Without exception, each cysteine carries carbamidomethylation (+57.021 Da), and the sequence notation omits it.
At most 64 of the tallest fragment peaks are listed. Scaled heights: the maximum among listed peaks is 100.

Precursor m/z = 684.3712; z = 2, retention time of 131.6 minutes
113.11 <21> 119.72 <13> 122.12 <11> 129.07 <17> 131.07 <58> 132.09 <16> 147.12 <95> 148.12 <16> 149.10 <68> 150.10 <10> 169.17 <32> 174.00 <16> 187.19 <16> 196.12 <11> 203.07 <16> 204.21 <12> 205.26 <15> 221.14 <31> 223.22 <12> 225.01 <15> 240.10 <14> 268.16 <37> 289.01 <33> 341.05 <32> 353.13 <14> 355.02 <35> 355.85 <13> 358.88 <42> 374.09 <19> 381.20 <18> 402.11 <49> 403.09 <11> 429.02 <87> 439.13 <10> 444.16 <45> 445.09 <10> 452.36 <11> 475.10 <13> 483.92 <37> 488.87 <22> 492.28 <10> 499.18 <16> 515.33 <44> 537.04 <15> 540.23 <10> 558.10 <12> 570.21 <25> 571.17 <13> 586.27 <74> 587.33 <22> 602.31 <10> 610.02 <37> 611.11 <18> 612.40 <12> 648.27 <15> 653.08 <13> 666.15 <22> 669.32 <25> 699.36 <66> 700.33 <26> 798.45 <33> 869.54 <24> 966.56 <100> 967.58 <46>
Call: [Acetyl]-MDLPAVLAAPATR
Confidence: 99%
PTMs: acetylation on the N-terminus
Elemental formula: C60H102N16O18S
Monoisotopic mass: 1366.7279 Da
Matched intensity: 41%
Protein's organism: Mus musculus
Order not fixed by the main ion series: P10-R13
Matched peaks: {"174.00": "b1", "289.01": "b2", "374.09": "a3", "402.11": "b3", "403.09": "b3 M+1", "444.16": "y4", "445.09": "y4 M+1", "483.92": "y10++", "499.18": "b4", "515.33": "y5", "570.21": "b5", "586.27": "y6", "587.33": "y6 M+1", "669.32": "b6", "699.36": "y7", "700.33": "y7 M+1", "798.45": "y8", "869.54": "y9", "966.56": "y10", "967.58": "y10 M+1"}

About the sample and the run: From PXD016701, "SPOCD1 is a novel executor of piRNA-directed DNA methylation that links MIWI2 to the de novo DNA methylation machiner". Species sampled: Mus musculus. Sample conditions: material: foetal testis; time: embryonic day 16.5; genotype: wild type; treatment: benzonase; extract: anti-HA immunoprecipitation. The digest was prepared with trypsin. Precursors were fragmented using HCD; instrument: Orbitrap Fusion Lumos. Expect fragment mass errors of up to 0.5 m/z.